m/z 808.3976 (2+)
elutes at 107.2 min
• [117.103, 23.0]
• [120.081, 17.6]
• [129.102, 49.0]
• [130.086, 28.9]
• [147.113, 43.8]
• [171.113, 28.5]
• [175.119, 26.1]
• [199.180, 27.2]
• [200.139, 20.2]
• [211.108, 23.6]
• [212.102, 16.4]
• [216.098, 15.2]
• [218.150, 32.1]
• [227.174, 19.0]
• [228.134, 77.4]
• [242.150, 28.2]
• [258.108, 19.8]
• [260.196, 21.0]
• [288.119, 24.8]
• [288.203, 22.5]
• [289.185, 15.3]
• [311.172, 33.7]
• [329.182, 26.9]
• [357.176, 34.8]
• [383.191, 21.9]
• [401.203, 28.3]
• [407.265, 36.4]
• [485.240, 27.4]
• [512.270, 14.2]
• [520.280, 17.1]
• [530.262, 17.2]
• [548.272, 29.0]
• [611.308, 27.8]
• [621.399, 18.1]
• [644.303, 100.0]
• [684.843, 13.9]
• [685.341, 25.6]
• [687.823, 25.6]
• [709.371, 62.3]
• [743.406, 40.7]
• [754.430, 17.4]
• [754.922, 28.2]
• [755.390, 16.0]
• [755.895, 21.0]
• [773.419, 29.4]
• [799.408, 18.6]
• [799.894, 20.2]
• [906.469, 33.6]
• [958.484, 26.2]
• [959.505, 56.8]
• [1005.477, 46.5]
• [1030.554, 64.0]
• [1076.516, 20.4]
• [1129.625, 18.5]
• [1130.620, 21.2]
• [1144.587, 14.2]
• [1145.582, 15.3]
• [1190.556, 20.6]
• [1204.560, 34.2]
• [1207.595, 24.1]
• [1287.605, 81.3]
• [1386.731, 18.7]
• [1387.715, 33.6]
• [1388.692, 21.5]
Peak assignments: 147.113 (y1 +K), 218.150 (y2 +A), 1005.477 (y9), 1076.516 (y10 +A), 1190.556 (y11 +N), 1287.605 (y12 +P), 644.303 (y12^2+), 687.823 (y13^2+ +S), 171.113 (b2 +IG), 242.150 (b3 +A), 329.182 (b4 +S), 611.308 (b7 +PNA), 129.102 (y1-H2O), 130.086 (y1-NH3), 200.139 (y2-H2O), 311.172 (b4-H2O), 216.098 (int. GAS)
Proposed peptide: IGASPNASDLDEEVAK
Chance of being right: 99%
Precursor mass error: +4.3 ppm; Explained intensity: 33%; Backbone bonds with an ion: 8 of 15; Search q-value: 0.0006; Neutral mass: 1614.781 Da; Order not shown by the fragments: I1-G2, S8-V14

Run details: Proteins were digested with trypsin. Mass spectrometer: Q Exactive. Fragmentation method: HCD.